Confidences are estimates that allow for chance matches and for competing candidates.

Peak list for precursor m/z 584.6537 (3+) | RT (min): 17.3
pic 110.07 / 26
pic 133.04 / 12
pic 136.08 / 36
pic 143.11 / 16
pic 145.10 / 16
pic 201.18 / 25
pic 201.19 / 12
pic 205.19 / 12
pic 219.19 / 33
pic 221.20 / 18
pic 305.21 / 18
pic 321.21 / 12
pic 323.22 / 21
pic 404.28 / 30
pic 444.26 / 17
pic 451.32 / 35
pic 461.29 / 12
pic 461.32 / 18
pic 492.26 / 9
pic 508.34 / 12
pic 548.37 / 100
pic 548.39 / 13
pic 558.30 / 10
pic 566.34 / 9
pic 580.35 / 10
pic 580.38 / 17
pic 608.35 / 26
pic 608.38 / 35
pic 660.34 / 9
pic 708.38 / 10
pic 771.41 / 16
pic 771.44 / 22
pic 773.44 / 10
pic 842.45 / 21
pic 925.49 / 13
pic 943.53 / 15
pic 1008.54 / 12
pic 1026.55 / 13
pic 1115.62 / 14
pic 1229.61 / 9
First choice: [+304.2054]-VGFYATTC[+57.0215]PK[+304.2054], probability 0.99
Modified residues: an iTRAQ 8-plex tag on the N-terminus, carbamidomethylation on C8 and an iTRAQ 8-plex tag on K10
Chemical formula: C66[13C]14H126N18[15N]2O21S
Backbone bonds with an ion: 6 of 9
Labelled peaks:
m/z 451.32: y1 +K[+304.2054]
m/z 548.37: y2 +P
m/z 404.28: b1 +[+304.2054]-V
m/z 608.38: b3 +GF
m/z 771.44: b4 +Y
m/z 943.53: b6 +AT
m/z 925.49: b6-H2O
m/z 1026.55: b7-H2O
m/z 580.38: a3
m/z 133.04: immonium C(cam)
m/z 136.08: immonium Y

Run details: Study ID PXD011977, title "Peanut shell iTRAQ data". The sample comes from Arachis hypogaea. Conditions of this sample: run type: fraction series; material: shell; extract: high-pH reversed-phase peptide fraction; itraq channels: mixed treatment conditions. The proteins had been digested by trypsin. Note that the instrument was TripleTOF 5600.